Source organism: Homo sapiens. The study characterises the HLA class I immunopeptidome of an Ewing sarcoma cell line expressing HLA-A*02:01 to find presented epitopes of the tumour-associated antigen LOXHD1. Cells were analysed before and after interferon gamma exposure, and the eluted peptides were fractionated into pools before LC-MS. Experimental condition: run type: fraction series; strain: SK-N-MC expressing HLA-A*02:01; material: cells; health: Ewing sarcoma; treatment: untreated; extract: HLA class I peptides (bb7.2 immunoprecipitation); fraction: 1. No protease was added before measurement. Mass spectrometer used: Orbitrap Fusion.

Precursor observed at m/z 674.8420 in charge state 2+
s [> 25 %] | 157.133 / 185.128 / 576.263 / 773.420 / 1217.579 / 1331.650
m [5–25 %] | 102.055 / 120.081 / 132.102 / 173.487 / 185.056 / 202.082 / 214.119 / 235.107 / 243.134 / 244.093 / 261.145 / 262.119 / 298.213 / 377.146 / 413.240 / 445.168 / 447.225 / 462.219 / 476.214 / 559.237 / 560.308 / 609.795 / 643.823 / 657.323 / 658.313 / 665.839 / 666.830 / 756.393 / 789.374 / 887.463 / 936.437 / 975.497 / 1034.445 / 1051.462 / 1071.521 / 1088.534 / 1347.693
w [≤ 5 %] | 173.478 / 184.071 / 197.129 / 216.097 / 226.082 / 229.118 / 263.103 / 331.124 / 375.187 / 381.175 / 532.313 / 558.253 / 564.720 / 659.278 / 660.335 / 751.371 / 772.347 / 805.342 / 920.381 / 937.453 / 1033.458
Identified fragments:
132.102: y1
261.145: y2
375.187: y3
462.219: y4
576.263: y5
789.374: y7
936.437: y8
1051.462: y9
185.128: b2
298.213: b3
413.240: b4
560.308: b5
773.420: b7
887.463: b8
1088.534: b10
1217.579: b11
243.134: y2-18
558.253: y5-18
559.237: y5-17
772.347: y7-17
1033.458: y9-18
1034.445: y9-17
657.323: b6-17
756.393: b7-17
157.133: a2
532.313: a5
665.839: precursor-18^2+
184.071: NS-18 internal
202.082: NS internal
214.119: NV internal
216.097: NE-28 internal
226.082: NE-18 internal
229.118: LD internal
235.107: DF-28 internal
244.093: NE internal
262.119: FN internal
263.103: DF internal
331.124: SNE internal
377.146: DFN internal
445.168: NSNE internal
476.214: DFNV internal
102.055: immonium E
120.081: immonium F
Likeliest peptide: ALLDFNVNSNEL (0.99)
Modified residues: none
Formula: C59H93N15O21
Mass error: +1.8 ppm
Share of listed intensity explained: 77%
Bond coverage: 9 of 11
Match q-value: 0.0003
Species: Homo sapiens
Order taken from the database: A1-L2, N6-V7